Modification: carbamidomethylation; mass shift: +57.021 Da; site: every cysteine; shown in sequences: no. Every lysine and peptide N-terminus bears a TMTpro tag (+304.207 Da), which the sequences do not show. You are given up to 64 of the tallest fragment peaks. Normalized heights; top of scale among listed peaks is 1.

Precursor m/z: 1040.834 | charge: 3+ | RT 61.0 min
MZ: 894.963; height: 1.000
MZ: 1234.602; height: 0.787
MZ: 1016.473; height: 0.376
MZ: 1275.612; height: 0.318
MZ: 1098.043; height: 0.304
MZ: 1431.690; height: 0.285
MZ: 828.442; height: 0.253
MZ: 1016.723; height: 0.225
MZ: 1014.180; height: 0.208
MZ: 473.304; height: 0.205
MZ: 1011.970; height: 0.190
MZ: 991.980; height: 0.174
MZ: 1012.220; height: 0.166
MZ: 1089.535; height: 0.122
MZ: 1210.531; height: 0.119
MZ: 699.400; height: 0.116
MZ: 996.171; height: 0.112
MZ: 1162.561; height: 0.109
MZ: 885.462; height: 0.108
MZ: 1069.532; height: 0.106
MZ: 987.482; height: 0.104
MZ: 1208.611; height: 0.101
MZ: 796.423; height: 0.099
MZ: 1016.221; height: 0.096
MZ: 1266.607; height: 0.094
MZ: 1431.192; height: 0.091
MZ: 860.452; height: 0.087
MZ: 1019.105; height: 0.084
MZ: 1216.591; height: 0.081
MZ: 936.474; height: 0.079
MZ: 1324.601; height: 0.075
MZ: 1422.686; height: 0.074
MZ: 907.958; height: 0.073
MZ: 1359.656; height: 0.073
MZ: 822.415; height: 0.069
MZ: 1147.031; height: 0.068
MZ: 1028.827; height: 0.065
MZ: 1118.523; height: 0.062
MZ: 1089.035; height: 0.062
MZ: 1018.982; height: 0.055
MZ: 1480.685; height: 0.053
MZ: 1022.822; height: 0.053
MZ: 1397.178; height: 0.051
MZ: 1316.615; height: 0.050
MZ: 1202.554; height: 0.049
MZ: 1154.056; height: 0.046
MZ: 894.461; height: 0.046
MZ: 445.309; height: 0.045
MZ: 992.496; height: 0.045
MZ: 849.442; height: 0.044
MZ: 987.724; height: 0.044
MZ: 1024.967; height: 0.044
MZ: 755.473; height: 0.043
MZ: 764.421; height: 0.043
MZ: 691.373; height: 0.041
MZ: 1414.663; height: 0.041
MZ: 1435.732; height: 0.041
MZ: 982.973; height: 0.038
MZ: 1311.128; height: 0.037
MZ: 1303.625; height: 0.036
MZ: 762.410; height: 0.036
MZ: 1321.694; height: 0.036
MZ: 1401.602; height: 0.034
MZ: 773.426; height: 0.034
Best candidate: PAPEEGPPELNRQS[+79.9663]PNSSSAATSVASR, high
Mods: phosphorylation on S14
Elemental formula: C120[13C]7H208N37[15N]2O50P
Intensity explained: 60%
Cleavages seen: 14 of 26
Precursor neutral mass: 3119.480 Da
Order not shown by the fragments: P1-A2, P3-E4, P7-E9, P15-S17, A21-R27
Matched peaks: 445.309 (a2) | 473.304 (b2) | 691.373 (y7) | 699.400 (b4) | 762.410 (y8) | 796.423 (b12^2) | 828.442 (b5) | 849.442 (y9) | 860.452 (b13^2) | 885.462 (b6) | 894.963 (b14-98^2) | 907.958 (y18-98^2) | 936.474 (y10) | 1069.532 (y21-98^2) | 1098.043 (y22-98^2) | 1118.523 (y21^2) | 1147.031 (y22^2) | 1162.561 (y23-98^2) | 1202.554 (y23-18^2) | 1208.611 (b9) | 1216.591 (y13-18) | 1234.602 (y13) | 1275.612 (y25-98^2) | 1303.625 (y14-98) | 1311.128 (y26-98^2) | 1321.694 (b10) | 1324.601 (y25^2) | 1401.602 (y14) | 1431.690 (y15-98) | 1435.732 (b11)

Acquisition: The sample originates from Mus musculus. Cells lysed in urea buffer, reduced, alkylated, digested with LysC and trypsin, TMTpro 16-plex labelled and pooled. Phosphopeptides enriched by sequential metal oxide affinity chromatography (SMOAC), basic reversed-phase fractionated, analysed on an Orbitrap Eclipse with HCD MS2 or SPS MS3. Recorded for this sample: material: bone marrow-derived macrophages. Digestion: trypsin. Instrument: Orbitrap Eclipse (fragmentation by CID).